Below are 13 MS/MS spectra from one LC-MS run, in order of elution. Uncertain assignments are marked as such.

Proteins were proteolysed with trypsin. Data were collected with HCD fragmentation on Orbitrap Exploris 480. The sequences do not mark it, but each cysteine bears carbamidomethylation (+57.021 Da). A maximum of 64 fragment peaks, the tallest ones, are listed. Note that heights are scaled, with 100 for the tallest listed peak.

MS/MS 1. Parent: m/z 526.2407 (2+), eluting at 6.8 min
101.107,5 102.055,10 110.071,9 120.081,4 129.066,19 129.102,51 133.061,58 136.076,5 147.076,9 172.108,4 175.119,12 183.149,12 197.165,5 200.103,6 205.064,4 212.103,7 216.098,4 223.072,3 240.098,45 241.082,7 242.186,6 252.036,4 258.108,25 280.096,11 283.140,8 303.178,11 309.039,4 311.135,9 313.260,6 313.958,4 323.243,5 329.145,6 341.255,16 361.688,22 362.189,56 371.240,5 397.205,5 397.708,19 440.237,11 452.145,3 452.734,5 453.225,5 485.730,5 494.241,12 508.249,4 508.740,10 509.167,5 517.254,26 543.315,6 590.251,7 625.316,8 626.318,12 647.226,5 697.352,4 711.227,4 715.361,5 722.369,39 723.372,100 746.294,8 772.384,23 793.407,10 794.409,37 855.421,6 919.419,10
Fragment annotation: no ion series assigned
Proposed peptide: not identified
Observed mass: 1050.467 Da

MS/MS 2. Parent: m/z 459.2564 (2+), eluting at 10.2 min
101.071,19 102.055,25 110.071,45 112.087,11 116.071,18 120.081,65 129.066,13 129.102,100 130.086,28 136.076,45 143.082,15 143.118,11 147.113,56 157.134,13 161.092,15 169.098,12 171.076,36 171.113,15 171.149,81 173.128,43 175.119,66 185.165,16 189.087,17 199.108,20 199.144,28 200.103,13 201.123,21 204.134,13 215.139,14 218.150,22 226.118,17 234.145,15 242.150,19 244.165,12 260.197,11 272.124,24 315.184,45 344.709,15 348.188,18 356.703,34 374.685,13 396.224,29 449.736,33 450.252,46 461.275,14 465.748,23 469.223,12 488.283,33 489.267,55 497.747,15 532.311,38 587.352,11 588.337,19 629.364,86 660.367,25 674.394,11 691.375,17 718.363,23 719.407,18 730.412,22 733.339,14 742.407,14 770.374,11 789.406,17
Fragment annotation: no ion series assigned
Proposed peptide: unknown
Observed mass: 916.498 Da

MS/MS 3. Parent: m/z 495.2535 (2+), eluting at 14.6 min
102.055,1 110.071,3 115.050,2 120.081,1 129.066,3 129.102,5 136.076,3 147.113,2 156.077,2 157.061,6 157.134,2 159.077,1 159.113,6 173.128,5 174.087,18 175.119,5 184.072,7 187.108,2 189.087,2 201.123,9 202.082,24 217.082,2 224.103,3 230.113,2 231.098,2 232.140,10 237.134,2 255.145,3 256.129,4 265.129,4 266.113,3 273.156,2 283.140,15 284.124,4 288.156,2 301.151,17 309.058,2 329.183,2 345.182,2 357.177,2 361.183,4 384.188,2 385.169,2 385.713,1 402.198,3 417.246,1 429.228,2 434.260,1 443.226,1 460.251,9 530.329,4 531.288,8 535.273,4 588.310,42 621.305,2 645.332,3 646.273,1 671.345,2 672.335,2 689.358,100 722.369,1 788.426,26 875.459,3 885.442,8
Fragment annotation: 175.119 [y1 +R]; 460.251 [y4 +SPT]; 531.288 [y5 +A]; 588.310 [y6 +G]; 645.332 [y7 +G]; 402.198 [b4]; 230.113 [b5(2+) +G]; 443.226 [y4-17]; 384.188 [b4-18]; 385.169 [b4-17]
Proposed peptide: KDTGGASPTR
Estimated confidence: 0.75
Other contenders: nothing close
Observed mass: 988.492 Da

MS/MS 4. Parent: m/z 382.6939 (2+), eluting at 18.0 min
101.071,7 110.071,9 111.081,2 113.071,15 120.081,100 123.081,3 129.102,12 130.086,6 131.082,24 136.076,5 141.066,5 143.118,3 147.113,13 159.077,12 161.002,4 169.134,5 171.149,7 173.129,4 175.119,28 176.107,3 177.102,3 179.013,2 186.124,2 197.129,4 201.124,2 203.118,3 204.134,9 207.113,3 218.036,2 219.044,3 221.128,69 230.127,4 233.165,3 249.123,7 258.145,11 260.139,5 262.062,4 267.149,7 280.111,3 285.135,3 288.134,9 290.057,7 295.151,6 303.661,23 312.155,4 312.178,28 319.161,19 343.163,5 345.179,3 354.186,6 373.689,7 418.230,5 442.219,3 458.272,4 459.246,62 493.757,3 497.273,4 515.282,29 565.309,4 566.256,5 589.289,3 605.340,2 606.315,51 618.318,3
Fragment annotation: no ion series assigned
Proposed peptide: none found
Observed mass: 763.373 Da

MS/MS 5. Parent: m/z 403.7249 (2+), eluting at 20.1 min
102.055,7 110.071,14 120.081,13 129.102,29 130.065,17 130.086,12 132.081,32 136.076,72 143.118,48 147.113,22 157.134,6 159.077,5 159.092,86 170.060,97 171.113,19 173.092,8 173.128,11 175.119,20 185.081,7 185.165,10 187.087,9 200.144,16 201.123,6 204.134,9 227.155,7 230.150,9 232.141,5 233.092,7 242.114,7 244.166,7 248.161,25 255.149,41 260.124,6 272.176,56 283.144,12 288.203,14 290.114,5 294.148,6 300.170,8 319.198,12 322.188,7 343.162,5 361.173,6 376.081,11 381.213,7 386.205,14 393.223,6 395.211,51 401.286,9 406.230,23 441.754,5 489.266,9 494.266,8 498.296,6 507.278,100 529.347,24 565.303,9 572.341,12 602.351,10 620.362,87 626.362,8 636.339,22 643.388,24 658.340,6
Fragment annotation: 147.113 [y1 +K]; 294.148 [y2 +M[Oxidation]]; 494.266 [y4 +SL]; 565.303 [y5 +A]; 636.339 [y6 +A]; 171.113 [b2 +GL]; 129.102 [y1-18]; 130.086 [y1-17]; 230.150 [y2-64]; 572.341 [y6-64]; 143.118 [a2]; 395.211 [precursor-17(2+)]
Proposed peptide: GLAASLM[Oxidation]K
Estimated confidence: 0.80
Other contenders: nothing close
Observed mass: 805.435 Da

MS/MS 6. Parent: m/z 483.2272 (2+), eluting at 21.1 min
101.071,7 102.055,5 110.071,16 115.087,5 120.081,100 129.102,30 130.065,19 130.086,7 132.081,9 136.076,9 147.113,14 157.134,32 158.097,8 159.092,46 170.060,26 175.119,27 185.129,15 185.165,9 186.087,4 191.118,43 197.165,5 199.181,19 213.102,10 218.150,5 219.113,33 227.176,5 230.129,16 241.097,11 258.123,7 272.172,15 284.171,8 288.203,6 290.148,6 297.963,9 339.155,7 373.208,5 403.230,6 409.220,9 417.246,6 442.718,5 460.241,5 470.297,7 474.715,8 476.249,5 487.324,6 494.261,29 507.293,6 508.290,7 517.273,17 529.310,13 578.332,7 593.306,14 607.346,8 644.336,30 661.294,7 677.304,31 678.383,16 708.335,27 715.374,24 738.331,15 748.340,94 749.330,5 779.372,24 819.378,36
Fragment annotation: 175.119 [y1 +R]; 593.306 [y5]; 708.335 [y6 +D]; 779.372 [y7 +A]; 258.123 [b2 +WA]; 529.310 [y5-64]; 644.336 [y6-64]; 715.374 [y7-64]; 230.129 [a2]; 474.715 [precursor-17(2+)]; 159.092 [imm W]
Proposed peptide: WADGTIM[Oxidation]R
Estimated confidence: 0.75
Other contenders: nothing close
Observed mass: 964.440 Da

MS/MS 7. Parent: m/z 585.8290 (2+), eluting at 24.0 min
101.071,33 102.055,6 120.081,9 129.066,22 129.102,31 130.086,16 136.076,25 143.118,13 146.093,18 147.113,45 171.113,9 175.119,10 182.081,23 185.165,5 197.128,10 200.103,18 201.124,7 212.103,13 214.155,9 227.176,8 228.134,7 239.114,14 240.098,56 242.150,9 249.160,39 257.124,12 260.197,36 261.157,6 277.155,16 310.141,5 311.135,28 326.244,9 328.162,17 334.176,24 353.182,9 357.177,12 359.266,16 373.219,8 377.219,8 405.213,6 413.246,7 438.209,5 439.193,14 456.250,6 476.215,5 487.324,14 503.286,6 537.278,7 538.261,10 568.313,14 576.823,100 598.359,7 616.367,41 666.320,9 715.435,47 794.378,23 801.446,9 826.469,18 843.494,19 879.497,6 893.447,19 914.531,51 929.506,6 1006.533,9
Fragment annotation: 147.113 [y1 +K]; 260.197 [y2 +L]; 359.266 [y3 +V]; 487.324 [y4 +Q]; 616.367 [y5 +E]; 715.435 [y6 +V]; 843.494 [y7 +Q]; 914.531 [y8 +A]; 257.124 [b2 +QQ]; 328.162 [b3 +A]; 129.102 [y1-18]; 130.086 [y1-17]; 598.359 [y5-18]; 826.469 [y7-17]; 413.246 [y7-18(2+)]; 239.114 [b2-18]; 240.098 [b2-17]; 311.135 [b3-17]; 438.209 [b4-18]; 439.193 [b4-17]; 537.278 [b5-18]; 538.261 [b5-17]; 666.320 [b6-18]; 794.378 [b7-18]; 893.447 [b8-18]; 1006.533 [b9-18]; 101.071 [a1]; 576.823 [precursor-18(2+)]; 200.103 [internal-QA]; 228.134 [internal-QV]; 357.177 [internal-QVE]; 102.055 [imm E]
Proposed peptide: QQAQVEQVLK
Estimated confidence: 0.99
Other contenders: nothing close
Precursor error: +2.6 ppm | Observed mass: 1169.643 Da

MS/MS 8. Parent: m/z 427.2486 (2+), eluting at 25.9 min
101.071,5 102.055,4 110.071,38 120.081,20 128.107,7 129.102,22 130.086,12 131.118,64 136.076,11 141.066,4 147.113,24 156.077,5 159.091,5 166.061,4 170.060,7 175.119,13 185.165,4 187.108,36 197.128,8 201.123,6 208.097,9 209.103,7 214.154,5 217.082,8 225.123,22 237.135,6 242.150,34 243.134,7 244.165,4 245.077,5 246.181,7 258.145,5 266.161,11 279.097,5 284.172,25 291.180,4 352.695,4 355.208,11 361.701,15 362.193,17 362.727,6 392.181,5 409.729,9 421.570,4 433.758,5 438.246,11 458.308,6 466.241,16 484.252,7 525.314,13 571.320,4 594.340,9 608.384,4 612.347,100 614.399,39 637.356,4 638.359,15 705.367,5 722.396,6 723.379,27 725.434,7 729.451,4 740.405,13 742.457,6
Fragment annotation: 147.113 [y1 +K]; 284.172 [y2 +H]; 612.347 [y5 +VTQ]; 725.434 [y6 +L]; 242.150 [b2 +QL]; 129.102 [y1-18]; 130.086 [y1-17]; 266.161 [y2-18]; 594.340 [y5-18]; 225.123 [b2-17]; 101.071 [a1]; 214.154 [a2]; 466.241 [internal-VTQH]; 110.071 [imm H]
Proposed peptide: QLVTQHK
Estimated confidence: 0.50
Other contenders: nothing close
Observed mass: 852.483 Da

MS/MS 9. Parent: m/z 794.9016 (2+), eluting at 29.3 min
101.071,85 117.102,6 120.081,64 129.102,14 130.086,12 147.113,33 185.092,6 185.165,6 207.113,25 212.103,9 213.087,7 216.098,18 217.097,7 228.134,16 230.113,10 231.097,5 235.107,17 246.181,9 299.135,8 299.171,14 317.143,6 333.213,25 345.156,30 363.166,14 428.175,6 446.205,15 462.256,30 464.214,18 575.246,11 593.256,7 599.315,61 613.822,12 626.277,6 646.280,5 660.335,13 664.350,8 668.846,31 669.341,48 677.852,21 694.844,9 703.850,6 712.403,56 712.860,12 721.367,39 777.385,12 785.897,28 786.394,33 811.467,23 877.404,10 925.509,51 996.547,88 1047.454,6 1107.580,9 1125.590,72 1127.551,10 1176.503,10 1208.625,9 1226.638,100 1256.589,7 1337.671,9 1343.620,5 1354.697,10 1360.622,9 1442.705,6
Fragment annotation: no ion series assigned
Proposed peptide: no reliable match
Observed mass: 1587.789 Da

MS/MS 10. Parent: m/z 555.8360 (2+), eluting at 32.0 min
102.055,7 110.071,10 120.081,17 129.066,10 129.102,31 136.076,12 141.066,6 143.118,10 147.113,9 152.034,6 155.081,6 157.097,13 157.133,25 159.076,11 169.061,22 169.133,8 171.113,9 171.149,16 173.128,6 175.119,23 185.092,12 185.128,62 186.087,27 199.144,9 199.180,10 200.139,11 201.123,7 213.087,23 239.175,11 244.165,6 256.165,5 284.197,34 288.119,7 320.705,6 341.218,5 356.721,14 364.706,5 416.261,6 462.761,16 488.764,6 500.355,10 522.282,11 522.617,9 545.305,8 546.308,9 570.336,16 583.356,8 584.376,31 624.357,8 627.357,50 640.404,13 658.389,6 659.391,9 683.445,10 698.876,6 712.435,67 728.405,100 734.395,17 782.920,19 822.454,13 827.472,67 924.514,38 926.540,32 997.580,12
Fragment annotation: 175.119 [y1 +R]; 570.336 [y5]; 627.357 [y6 +G]; 728.405 [y7 +T]; 364.706 [y7(2+)]; 827.472 [y8 +V]; 926.540 [y9 +V]; 997.580 [y10 +A]; 185.128 [b2 +IA]; 284.197 [b3 +V]; 157.133 [a2]
Proposed peptide: IAVVTGPNLAR
Estimated confidence: 0.98
Other contenders: nothing close
Precursor error: +1.6 ppm | Protein match: Glycerol-3-phosphate dehydrogenase [NAD(P)+] (gpsA, D6B8Y6) | Taxon: Streptomyces albidoflavus | Observed mass: 1109.657 Da
Apparently also in the isolation window: TGEYLEGIAR, 2+, precursor 554.78. Ions: 159.076 [b2]; 288.119 [b3]; 416.261 [y4]; 545.305 [y5]; 658.389 [y6]

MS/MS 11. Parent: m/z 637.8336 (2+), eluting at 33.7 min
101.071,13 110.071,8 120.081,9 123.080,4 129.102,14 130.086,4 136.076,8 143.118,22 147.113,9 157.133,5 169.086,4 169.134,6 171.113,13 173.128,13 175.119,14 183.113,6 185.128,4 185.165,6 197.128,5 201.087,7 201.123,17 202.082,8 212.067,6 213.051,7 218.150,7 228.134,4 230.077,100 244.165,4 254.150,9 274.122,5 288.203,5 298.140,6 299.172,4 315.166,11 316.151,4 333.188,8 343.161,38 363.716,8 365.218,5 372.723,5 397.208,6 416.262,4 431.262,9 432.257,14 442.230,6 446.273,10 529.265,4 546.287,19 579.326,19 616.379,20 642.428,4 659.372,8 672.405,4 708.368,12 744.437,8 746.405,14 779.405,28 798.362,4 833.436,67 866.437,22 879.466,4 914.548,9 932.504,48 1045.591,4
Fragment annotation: no ion series assigned
Proposed peptide: none found
Observed mass: 1273.653 Da

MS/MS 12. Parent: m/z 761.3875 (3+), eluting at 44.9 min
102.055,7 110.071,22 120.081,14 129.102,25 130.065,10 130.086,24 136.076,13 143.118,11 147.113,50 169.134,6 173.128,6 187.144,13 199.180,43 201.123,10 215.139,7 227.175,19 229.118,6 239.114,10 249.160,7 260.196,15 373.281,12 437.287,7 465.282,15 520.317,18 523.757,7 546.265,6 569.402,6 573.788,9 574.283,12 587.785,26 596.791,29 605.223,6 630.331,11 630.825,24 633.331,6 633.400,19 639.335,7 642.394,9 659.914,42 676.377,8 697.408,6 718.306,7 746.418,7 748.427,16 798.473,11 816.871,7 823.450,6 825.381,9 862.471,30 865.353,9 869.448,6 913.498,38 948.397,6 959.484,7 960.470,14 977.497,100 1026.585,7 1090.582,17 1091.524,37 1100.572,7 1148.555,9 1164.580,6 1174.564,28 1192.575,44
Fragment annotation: no ion series assigned
Proposed peptide: unassigned
Observed mass: 2281.141 Da

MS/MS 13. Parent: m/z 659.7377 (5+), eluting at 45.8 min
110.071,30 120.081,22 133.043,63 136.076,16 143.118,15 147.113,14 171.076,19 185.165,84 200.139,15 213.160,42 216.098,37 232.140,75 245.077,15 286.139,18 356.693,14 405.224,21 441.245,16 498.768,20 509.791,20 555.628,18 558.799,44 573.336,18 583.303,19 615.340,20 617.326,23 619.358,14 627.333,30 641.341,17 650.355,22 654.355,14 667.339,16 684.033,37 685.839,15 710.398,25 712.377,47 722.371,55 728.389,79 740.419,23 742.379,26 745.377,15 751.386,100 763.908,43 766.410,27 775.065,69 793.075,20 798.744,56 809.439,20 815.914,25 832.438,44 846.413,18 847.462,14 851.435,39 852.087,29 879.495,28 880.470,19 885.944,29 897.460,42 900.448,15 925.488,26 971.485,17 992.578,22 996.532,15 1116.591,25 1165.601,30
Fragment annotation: no ion series assigned
Proposed peptide: unidentified
Observed mass: 3293.652 Da